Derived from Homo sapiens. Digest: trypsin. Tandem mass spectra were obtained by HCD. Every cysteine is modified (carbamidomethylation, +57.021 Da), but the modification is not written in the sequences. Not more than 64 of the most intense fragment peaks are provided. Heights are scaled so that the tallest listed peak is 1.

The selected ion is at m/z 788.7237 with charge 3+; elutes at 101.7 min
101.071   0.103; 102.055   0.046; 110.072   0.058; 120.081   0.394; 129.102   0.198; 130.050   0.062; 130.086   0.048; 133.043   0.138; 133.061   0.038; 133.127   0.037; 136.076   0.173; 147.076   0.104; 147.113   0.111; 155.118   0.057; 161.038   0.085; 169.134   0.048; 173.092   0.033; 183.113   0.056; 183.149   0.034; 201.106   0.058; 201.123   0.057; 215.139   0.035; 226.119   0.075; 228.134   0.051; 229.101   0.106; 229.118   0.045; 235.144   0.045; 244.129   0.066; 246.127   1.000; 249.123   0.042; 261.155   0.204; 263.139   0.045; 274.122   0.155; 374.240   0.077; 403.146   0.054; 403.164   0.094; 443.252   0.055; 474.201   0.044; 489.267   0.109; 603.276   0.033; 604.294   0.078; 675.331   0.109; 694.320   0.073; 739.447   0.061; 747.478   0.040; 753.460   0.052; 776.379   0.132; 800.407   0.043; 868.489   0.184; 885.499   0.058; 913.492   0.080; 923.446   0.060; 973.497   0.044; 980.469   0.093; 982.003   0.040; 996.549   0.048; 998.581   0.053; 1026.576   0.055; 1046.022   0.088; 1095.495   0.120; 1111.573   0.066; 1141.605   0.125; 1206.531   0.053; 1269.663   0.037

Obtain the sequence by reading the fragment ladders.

With m/z 788.7237 and charge 3+, the precursor has a neutral mass of 2363.149 Da.

The y ions, taken from the C-terminus, build up from water plus a proton (19.018):
y1 147.113: +128.095 = K
y2 261.155: +114.042 = N
y3 374.240: +113.085 = L/I
y4 489.267: +115.027 = D
y5 604.294: +115.027 = D
y6 675.331: +71.037 = A
y7 776.379: +101.048 = T
y8 923.446: +147.067 = F
y9 980.469: +57.023 = G
y10 1095.495: +115.026 = maybe D
Last y ion to whole peptide (MH+): 1268.66 = a gap (residues unknown)

In the b series, reading runs from the N-terminus and begins at a proton (1.007):
b2 274.122: +273.115 = a gap that could be C(+57.02) + L/I, or S + W
b3 403.164: +129.042 = E
b4 474.201: +71.037 = A
b? 800.407: +326.206 = a gap (residues unknown)
b? 913.492: +113.085 = L/I
b? 1026.576: +113.084 = L/I
b? 1141.605: +115.029 = D
b? 1269.663: +128.058 = Q

Putting the steps together: <gap 273.115>EA<gap 326.206>LLDQ<gap 115.026>GFTADDLNK. This is not a full sequence. Any L could be I.

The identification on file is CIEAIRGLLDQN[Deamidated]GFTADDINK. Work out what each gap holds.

C[Carbamidomethyl]I weighs 273.115, for the gap of 273.115.
IRG weighs 326.207, for the gap of 326.206.
N[Deamidated] weighs 115.027, for the gap of 115.026.
Calculated mass 2363.143 Da; observed 2363.149 Da.

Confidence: 99%
Marked peaks: 246.127: a2, 120.081: F immonium, 261.155: y2, 129.102: y1-H2O, 274.122: b2, 133.043: a1, 776.379: y7, 1141.605: b10, 1095.495: y10, 147.113: y1, 489.267: y4, 675.331: y6, 101.071: Q immonium, 403.164: b3, 980.469: y9, 1046.022: y19^2, 913.492: b8, 604.294: y5, 374.240: y3, 244.129: y2-NH3, 923.446: y8, 885.499: a8, 201.123: internal-LD-CO, 1026.576: b9, 403.146: internal-TADD, 998.581: a9, 1206.531: y11-NH3, 228.134: internal-IN, 130.086: y1-NH3, 102.055: E immonium, 229.118: internal-LD, 474.201: b4, 800.407: b7, 249.123: internal-FT, 1269.663: b11, 603.276: y11-H2O^2, 173.092: internal-TA